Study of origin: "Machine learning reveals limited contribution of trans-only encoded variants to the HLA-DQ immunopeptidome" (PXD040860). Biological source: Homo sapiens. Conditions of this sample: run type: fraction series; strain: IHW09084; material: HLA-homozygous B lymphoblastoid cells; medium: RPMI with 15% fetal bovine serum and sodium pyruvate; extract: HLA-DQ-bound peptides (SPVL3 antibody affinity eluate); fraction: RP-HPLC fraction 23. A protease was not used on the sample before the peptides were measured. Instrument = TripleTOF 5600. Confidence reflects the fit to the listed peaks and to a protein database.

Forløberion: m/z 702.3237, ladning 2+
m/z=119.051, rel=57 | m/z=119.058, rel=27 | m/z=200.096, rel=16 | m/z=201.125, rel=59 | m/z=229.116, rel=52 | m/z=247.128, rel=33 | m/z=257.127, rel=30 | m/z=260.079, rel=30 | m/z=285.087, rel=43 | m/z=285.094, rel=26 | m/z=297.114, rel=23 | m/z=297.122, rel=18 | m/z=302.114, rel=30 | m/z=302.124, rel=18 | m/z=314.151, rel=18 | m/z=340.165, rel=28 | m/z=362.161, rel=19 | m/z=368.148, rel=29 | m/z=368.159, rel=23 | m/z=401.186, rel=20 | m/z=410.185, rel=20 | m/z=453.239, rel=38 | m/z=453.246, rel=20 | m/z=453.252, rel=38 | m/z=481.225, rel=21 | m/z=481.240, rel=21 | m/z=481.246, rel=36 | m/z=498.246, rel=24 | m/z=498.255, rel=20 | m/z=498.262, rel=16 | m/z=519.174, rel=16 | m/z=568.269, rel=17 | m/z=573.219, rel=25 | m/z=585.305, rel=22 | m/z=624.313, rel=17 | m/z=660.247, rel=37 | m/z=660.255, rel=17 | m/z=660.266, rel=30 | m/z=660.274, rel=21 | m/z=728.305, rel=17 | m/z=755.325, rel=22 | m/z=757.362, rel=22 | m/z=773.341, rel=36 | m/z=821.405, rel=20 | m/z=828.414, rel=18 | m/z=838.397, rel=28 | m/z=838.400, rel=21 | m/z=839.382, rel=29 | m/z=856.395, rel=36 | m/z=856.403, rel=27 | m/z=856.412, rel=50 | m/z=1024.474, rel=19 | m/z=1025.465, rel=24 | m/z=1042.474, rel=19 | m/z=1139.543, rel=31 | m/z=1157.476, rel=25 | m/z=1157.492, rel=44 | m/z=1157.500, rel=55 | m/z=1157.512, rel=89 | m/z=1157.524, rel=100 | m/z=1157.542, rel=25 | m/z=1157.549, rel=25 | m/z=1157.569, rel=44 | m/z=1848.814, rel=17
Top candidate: GAANALSGDVWDID
Match probability: 99%
Other candidates: none close
Modified residues: none | Elemental formula: C60H90N16O23 | Theoretical neutral mass: 1402.6365 Da | Explained intensity: 30% | Backbone bonds with an ion: 7 of 13 | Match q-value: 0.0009 | Protein's organism: Homo sapiens | Measured neutral mass: 1402.633 Da | Stretches of unproven order: G1-N4, A5-L6, G8-D9, I13-D14
Assigned peaks:
m/z 1157.524: b12
m/z 229.116: y2-H2O
m/z 856.412: b10
m/z 247.128: y2
m/z 257.127: int AAN
m/z 839.382: b10-NH3
m/z 1025.465: b11-NH3
m/z 368.159: b5-NH3
m/z 585.305: b7
m/z 757.362: b9
m/z 838.400: b10-H2O
m/z 481.240: b6-NH3
m/z 401.186: int DVW
m/z 362.161: y3
m/z 1024.474: b11-H2O
m/z 314.151: b4
m/z 297.122: b4-NH3
m/z 568.269: b7-NH3
m/z 624.313: b8-H2O
m/z 498.262: b6